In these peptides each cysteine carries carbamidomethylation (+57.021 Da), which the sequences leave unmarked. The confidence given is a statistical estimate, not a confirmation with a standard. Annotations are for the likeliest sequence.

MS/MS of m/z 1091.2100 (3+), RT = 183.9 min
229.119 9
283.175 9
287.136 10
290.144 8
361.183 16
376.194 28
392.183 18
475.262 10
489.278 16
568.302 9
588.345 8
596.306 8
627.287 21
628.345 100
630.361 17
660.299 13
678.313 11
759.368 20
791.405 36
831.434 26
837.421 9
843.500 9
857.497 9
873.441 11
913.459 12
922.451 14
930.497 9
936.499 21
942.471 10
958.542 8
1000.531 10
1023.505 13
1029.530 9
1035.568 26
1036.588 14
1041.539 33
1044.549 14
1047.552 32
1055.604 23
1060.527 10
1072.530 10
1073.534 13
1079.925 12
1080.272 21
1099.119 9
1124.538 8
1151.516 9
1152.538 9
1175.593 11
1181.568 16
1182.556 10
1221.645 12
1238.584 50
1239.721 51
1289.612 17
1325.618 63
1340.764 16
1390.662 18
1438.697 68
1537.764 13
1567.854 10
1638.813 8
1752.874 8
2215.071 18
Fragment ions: y2 +DR = 290.144 | y3 +A = 361.183 | y6 +PGI = 628.345 | y7 +Y = 791.405 | y8 +M = 922.451 | y9 +T = 1023.505 | y10 +T = 1124.538 | y11 +G = 1181.568 | y12 +G = 1238.584 | y13 +S = 1325.618 | y14 +L = 1438.697 | y15 +V = 1537.764 | y16 +T = 1638.813 | y17 +N = 1752.874 | y21 = 2215.071 | b21++ = 1175.593 | y20-H2O++ = 1041.539 | b25-H2O++ = 1390.662 | int. DI = 229.119 | int. ANT = 287.136 | int. DLY = 392.183
ID: [Acetyl]-KCDVDIRKDLYANTVLSGGTTMYPGIADR 99%
Mods: acetylation on the N-terminus
Calculated mass: 3270.6013 Da
Backbone bonds with an ion: 15 of 28
Precursor neutral mass: 3270.608 Da
Order not shown by the fragments: K1-K8, D9-A12, P24-I26, D28-R29
Another precursor seems to contribute: LNDHFPLVVWQTGSGTQTNMNVNEVISNR/3 at m/z 1090.87, with y3 = 376.194 | y4 = 489.278 | y5 = 588.345 | b5 = 627.287 | y7 = 831.434 | b7 = 837.421 | y8 = 930.497 | b8 = 936.499 | b9 = 1035.568 | y9 = 1044.549 | b10 = 1221.645

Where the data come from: The sample was obtained from Homo sapiens. Sample conditions: material: colon mucosa biopsy (sigmoid); clinical group: ulcerative colitis (non-inflamed tissue); method: nanoLC C18, Q Exactive Plus, positive DDA, label-free. Peptide fragmentation: HCD.